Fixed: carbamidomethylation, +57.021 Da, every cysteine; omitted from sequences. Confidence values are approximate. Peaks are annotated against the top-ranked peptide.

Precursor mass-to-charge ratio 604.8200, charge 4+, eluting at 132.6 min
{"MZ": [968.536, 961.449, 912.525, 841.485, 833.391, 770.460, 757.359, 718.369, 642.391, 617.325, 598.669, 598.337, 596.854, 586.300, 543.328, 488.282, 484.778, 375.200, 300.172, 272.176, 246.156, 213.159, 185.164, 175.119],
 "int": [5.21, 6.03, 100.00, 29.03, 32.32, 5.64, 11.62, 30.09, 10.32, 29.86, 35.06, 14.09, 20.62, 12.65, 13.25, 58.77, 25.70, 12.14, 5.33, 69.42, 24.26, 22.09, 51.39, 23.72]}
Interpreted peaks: [(488.28, "y4"), (185.16, "a2"), (833.39, "y7"), (718.37, "y6"), (617.33, "y5"), (484.78, "b9-H2O^2"), (246.16, "y2"), (175.12, "y1"), (213.16, "b2"), (375.20, "y3"), (961.45, "y9"), (968.54, "b9-H2O")]
What it could be:
- VILSKENTTIIDGAGADTEIEAR, 0.90
Modified residues: none | Molecular formula: C102H174N28O39 | Precursor mass error: +0.7 ppm | Cleavages seen: 9 of 22 | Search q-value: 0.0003 | Neutral mass: 2415.251 Da

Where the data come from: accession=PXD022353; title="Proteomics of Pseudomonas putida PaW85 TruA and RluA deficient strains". In terms of species, the sample is from Pseudomonas putida KT2440. Experimental condition: strain: PaW85 (KT2440 isogenic); material: whole cells; genotype: truA deletion; medium: M9 glucose + casamino acids; time: mid-log phase. Protease used: trypsin. Data acquired on LTQ Orbitrap XL.